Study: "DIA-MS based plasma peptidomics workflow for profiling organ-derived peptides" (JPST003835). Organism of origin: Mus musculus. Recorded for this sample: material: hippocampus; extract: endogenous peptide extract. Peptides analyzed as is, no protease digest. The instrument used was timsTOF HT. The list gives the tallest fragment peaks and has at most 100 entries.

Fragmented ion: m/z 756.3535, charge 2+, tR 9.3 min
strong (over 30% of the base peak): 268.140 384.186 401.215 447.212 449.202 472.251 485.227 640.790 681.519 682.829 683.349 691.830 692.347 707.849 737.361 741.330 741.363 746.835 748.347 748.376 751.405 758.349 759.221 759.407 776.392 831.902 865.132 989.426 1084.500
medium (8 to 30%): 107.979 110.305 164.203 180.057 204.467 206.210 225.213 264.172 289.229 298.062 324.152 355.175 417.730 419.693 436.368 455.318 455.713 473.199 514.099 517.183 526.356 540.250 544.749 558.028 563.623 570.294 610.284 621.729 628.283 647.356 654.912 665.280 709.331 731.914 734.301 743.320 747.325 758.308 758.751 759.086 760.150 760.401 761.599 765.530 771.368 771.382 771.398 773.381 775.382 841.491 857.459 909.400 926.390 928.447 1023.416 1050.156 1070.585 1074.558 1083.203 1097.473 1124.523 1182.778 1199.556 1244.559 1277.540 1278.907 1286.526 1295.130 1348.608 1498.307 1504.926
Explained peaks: 401.22 = y3 +PRE; 472.25 = y4 +A; 771.38 = y7 +PAM; 1244.56 = y12; 268.14 = b2 +[Gln->pyro-Glu]-QR; 355.18 = b3 +S; 540.25 = b5 +AN; 741.33 = b7 +SN; 419.69 = b8++ +P; 682.83 = b13++; 384.19 = y3-NH3; 691.83 = y13-H2O++; 1023.42 = b10-NH3
Candidate: [Gln->pyro-Glu]-QRSANSNPAMAPRE (prob. 0.99)
Modified residues: cyclisation to pyroglutamate on the N-terminus; Precursor error: -1.5 ppm; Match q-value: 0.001; Organism: Mus musculus; Residues the ladder does not order: Q1-R2, A4-N5, S6-N7, A9-M10, P12-R13